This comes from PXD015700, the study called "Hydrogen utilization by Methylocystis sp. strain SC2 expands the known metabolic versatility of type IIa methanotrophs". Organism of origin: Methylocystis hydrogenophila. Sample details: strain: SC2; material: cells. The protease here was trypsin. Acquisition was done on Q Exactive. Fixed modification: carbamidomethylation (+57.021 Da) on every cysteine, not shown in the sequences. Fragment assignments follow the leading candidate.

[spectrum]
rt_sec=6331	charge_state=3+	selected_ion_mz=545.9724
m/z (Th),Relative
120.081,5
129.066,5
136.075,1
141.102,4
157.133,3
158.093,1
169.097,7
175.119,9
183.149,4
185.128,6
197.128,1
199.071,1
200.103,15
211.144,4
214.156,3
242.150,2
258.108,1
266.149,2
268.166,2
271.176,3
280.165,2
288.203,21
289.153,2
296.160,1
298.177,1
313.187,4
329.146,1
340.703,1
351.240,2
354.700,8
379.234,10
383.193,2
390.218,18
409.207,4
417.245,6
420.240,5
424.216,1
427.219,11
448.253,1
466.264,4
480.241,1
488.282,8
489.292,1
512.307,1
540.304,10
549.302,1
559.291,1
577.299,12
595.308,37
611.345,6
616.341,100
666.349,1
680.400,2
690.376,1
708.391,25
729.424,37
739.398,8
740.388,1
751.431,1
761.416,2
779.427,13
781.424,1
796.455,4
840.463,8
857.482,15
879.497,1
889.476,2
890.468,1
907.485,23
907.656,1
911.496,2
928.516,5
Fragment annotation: {"y1+ +R": 175.119, "y2+ +I": 288.203, "y3+ +E": 417.245, "y4+ +A": 488.282, "y6+ +AG": 616.341, "y7+ +I": 729.424, "y8+ +Q": 857.482, "y9+ +A": 928.516, "b2+ +PA": 169.097, "b3+ +P": 266.149, "b4+ +L": 379.234, "b5+ +S": 466.264, "b6+ +E": 595.308, "b7+ +I": 708.391, "b8+ +A": 779.427, "b9+ +Q": 907.485, "y1-NH3+": 158.093, "y2-NH3+": 271.176, "y8-NH3+": 840.463, "y8-H2O++": 420.240, "y9-NH3+": 911.496, "b5-H2O+": 448.253, "b6-H2O+": 577.299, "b7-H2O+": 690.376, "b8-H2O+": 761.416, "b9-H2O+": 889.476, "b9-NH3+": 890.468, "a2+": 141.102, "a4+": 351.240, "a7+": 680.400, "a8+": 751.431, "a9+": 879.497, "int. AG": 129.066, "int. IA-CO": 157.133, "int. PL-CO": 183.149, "int. IA": 185.128, "int. AQ": 200.103, "int. PL": 211.144, "int. QI-CO": 214.156, "int. QI": 242.150, "int. GAE": 258.108, "int. PLS-H2O": 280.165, "int. PLS": 298.177, "int. IAQ": 313.187, "int. AGAE": 329.146, "int. PLSE": 427.219, "int. PLSEI": 540.304}
ID: PAPLSEIAQIAGAEIR (prob. 99%)
Calculated monoisotopic mass: 1634.8992 Da | Precursor mass error: -2.3 ppm | Bond coverage: 13 of 15 | Source protein: UDP-3-O-acylglucosamine N-acyltransferase (lpxD, A0ABX6EEN5) | Protein positions: 12-27 | Precursor neutral mass: 1634.895 Da